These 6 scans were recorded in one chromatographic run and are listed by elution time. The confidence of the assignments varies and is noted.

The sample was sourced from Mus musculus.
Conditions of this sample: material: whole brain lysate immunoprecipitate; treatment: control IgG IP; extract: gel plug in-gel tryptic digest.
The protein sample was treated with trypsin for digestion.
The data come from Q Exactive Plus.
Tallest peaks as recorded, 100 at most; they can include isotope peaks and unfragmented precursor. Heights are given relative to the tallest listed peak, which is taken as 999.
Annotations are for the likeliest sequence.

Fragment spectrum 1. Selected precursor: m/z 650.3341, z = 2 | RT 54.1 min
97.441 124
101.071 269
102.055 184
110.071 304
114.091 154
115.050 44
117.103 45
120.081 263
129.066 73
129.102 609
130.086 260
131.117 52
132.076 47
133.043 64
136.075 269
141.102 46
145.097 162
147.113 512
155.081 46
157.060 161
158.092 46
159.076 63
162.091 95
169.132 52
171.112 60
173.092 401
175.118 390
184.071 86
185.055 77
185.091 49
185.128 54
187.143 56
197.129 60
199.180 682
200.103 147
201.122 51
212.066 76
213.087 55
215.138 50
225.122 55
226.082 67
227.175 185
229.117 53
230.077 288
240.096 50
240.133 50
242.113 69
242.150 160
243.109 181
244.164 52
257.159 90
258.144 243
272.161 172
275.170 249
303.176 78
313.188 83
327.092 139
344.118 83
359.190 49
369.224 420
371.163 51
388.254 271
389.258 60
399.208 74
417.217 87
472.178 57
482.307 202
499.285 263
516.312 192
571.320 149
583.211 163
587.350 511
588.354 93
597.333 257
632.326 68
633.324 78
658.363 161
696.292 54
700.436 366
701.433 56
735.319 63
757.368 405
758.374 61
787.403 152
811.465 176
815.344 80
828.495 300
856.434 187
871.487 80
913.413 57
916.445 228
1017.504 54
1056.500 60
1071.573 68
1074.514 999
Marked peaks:
* 147.113 = y1
* 275.170 = y2
* 388.254 = y3
* 516.312 = y4
* 587.350 = y5
* 700.436 = y6
* 828.495 = y7
* 230.077 = b2
* 344.118 = b3
* 472.178 = b4
* 129.102 = y1-H2O
* 130.086 = y1-NH3
* 257.159 = y2-H2O
* 258.144 = y2-NH3
* 499.285 = y4-NH3
* 811.465 = y7-NH3
* 212.066 = b2-H2O
* 327.092 = b3-NH3
* 583.211 = b5-NH3
* 696.292 = b6-NH3
* 313.188 = int(QLA)
* 101.071 = imm. Q
* 389.258 = y3 iso1
* 588.354 = y5 iso1
* 701.433 = y6 iso1
First choice: NN[Deamidated]NQQLAQLQK (prob. 70%) / N[Deamidated]NNQQLAQLQK (prob. 15%) / NNN[Deamidated]QQLAQLQK (prob. 10%)
The doubt is over which residue is modified.

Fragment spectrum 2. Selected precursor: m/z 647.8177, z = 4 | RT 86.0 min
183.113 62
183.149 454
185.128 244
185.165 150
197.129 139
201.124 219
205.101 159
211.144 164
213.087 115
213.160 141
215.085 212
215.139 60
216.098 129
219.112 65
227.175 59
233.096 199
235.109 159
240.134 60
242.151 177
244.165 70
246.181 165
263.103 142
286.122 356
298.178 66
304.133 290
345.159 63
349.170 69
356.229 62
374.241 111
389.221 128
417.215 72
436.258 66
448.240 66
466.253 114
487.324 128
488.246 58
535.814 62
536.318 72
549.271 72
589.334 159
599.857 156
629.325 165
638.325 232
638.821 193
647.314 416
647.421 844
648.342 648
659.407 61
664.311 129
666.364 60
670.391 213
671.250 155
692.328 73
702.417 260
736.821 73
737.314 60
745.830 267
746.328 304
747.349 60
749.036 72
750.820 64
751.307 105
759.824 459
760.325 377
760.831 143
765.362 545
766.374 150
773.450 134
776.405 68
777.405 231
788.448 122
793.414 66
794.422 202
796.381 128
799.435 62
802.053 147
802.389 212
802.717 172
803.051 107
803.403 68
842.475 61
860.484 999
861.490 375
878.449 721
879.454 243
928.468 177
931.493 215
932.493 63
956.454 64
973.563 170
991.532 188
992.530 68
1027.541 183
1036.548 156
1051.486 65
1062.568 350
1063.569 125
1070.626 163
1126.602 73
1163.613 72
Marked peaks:
* 246.181 = y2
* 374.241 = y3
* 487.324 = y4
* 244.165 = y4²⁺
* 702.417 = y6
* 773.450 = y7
* 860.484 = y8
* 973.563 = y9
* 1070.626 = y10
* 535.814 = y10²⁺
* 802.053 = y21³⁺
* 185.128 = b2
* 345.159 = b3
* 759.824 = b13²⁺
* 356.229 = y3-H2O
* 842.475 = y8-H2O
* 750.820 = b13-H2O²⁺
* 751.307 = b13-NH3²⁺
* 298.178 = int(PLS)
* 536.318 = y10²⁺ iso1
* 760.325 = b13²⁺ iso1
* 760.831 = b13²⁺ iso2
* 802.389 = y21³⁺ iso1
* 802.717 = y21³⁺ iso2
* 803.051 = y21³⁺ iso3
* 861.490 = y8 iso1
First choice: ALC[Carbamidomethyl]AEADRLQQSHPLSASQIQVK with a calcium ion in place of two protons (+37.947 Da) (unlocalised) (prob. 40%) / another sequence or form (prob. 60%)

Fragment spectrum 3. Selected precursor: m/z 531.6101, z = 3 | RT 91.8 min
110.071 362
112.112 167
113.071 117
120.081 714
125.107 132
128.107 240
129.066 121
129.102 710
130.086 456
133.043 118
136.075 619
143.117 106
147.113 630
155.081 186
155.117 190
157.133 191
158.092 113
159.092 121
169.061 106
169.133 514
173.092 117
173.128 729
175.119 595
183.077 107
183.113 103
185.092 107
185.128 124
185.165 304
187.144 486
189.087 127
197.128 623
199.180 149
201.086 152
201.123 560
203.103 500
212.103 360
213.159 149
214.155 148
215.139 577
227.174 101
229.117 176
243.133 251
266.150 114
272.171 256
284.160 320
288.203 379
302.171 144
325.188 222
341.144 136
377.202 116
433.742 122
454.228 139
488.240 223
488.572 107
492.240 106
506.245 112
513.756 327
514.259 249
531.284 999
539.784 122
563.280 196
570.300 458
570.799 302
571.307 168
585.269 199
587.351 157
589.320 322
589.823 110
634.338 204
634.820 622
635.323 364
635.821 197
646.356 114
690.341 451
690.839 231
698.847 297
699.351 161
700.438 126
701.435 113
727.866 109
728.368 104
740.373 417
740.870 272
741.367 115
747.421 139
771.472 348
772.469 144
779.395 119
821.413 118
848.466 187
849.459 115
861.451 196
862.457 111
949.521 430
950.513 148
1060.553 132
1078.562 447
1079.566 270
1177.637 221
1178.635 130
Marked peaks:
* 175.119 = y1
* 272.171 = y2
* 433.742 = y7²⁺
* 513.756 = y8²⁺
* 570.300 = y9²⁺
* 634.820 = y10²⁺
* 698.847 = y11²⁺
* 197.128 = b2
* 325.188 = b3
* 454.228 = b4
* 158.092 = y1-NH3
* 690.341 = y11-NH3²⁺
* 112.112 = a1
* 169.133 = a2
* 110.071 = imm. H
* 133.043 = imm. C(cam)
* 514.259 = y8²⁺ iso1
* 570.799 = y9²⁺ iso1
* 635.323 = y10²⁺ iso1
* 635.821 = y10²⁺ iso2
* 690.839 = y11-NH3²⁺ iso1
* 699.351 = y11²⁺ iso1
First choice: [Delta:H(2)C(2)]-LGQELC[Carbamidomethyl]GMLHRPR (prob. 80%) / another sequence or form (prob. 20%)

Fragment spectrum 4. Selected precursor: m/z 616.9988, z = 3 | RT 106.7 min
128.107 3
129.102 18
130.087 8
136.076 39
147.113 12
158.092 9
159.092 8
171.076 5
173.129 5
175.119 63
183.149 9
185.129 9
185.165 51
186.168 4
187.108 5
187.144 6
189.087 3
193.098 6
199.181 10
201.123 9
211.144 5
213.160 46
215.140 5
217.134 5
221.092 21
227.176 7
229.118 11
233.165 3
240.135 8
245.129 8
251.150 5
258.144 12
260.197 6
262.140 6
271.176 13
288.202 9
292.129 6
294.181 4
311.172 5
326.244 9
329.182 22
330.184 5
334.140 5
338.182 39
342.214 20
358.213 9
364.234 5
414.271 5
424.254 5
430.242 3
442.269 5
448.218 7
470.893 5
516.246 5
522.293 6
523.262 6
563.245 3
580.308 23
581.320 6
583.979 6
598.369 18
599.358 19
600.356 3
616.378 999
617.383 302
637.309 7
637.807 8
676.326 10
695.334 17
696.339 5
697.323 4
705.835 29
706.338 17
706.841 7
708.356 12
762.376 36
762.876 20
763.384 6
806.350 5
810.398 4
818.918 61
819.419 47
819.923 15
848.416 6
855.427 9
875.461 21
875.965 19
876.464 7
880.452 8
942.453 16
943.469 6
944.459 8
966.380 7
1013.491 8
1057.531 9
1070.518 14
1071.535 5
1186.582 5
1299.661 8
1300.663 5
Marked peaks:
* 175.119 = y1
* 338.182 = y2
* 580.308 = y4
* 695.334 = y5
* 880.452 = y7
* 637.309 = y10²⁺
* 705.835 = y11²⁺
* 762.376 = y12²⁺
* 818.918 = y13²⁺
* 875.461 = y14²⁺
* 583.979 = y14³⁺
* 213.160 = b2
* 326.244 = b3
* 158.092 = y1-NH3
* 697.323 = y11-NH3²⁺
* 810.398 = y13-NH3²⁺
* 185.165 = a2
* 199.181 = int(LL-CO)
* 201.123 = int(DL-CO)
* 227.176 = int(LL)
* 229.118 = int(DL)
* 251.150 = int(LH)
* 364.234 = int(LLH)
* 136.076 = imm. Y
* 186.168 = a2 iso1
* 637.807 = y10²⁺ iso1
* 696.339 = y5 iso1
* 706.338 = y11²⁺ iso1
* 706.841 = y11²⁺ iso2
* 762.876 = y12²⁺ iso1
* 763.384 = y12²⁺ iso2
* 819.419 = y13²⁺ iso1
* 819.923 = y13²⁺ iso2
* 875.965 = y14²⁺ iso1
* 876.464 = y14²⁺ iso2
First choice: VLLLHLEEGKDLEYR with a sodium ion in place of a proton (+21.982 Da) (unlocalised) (prob. 90%)

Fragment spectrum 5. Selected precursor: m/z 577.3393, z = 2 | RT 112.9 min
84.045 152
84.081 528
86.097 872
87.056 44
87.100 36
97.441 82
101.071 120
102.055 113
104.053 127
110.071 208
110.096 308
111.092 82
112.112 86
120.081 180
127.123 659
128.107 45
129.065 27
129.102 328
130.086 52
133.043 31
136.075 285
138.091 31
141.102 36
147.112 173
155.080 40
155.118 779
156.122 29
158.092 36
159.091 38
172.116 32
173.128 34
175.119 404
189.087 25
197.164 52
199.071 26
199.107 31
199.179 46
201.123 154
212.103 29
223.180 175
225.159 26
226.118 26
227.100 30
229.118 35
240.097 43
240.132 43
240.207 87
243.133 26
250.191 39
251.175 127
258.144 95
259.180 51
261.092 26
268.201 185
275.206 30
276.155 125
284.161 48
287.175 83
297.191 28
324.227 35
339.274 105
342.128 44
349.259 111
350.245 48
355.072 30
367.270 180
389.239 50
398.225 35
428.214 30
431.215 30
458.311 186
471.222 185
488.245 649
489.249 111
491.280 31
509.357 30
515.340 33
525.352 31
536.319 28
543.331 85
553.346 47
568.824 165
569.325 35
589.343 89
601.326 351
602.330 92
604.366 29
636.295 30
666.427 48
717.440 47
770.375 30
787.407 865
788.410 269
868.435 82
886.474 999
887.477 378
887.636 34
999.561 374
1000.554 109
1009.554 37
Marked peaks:
* 175.119 = y1
* 488.245 = y4
* 601.326 = y5
* 787.407 = y6
* 886.474 = y7
* 999.561 = y8
* 155.118 = b1
* 268.201 = b2
* 367.270 = b3
* 553.346 = b4
* 666.427 = b5
* 158.092 = y1-NH3
* 471.222 = y4-NH3
* 770.375 = y6-NH3
* 491.280 = y8-H2O²⁺
* 250.191 = b2-H2O
* 251.175 = b2-NH3
* 349.259 = b3-H2O
* 350.245 = b3-NH3
* 536.319 = b4-NH3
* 127.123 = a1
* 240.207 = a2
* 339.274 = a3
* 525.352 = a4
* 568.824 = precursor-NH3²⁺
* 84.045 = imm. E-H2O
* 84.081 = imm. K-NH3
* 86.097 = imm. L/I
* 102.055 = imm. E
* 159.091 = imm. W
* 87.100 = imm. L/I iso1
* 156.122 = b1 iso1
* 489.249 = y4 iso1
* 569.325 = precursor-NH3²⁺ iso1
* 602.330 = y5 iso1
* 788.410 = y6 iso1
* 887.477 = y7 iso1
First choice: [Delta:H(2)C(2)]-KLVWIPSER (prob. 90%)

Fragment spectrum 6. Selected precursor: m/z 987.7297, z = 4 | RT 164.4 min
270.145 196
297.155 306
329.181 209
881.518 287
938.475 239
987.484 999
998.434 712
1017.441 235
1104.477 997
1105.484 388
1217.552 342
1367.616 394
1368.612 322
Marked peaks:
* 1017.441 = y9
* 1104.477 = y10
* 1217.552 = y11
* 998.434 = b9
* 1367.616 = b13
* 270.145 = int(ATP)
* 297.155 = int(PAQ)
* 1105.484 = y10 iso1
* 1368.612 = b13 iso1
First choice: TESIEEHATPNSAPAQWPGVSSLINLLSSAQDEDQPK isolated at M+1 (prob. 55%) / another sequence or form (prob. 45%)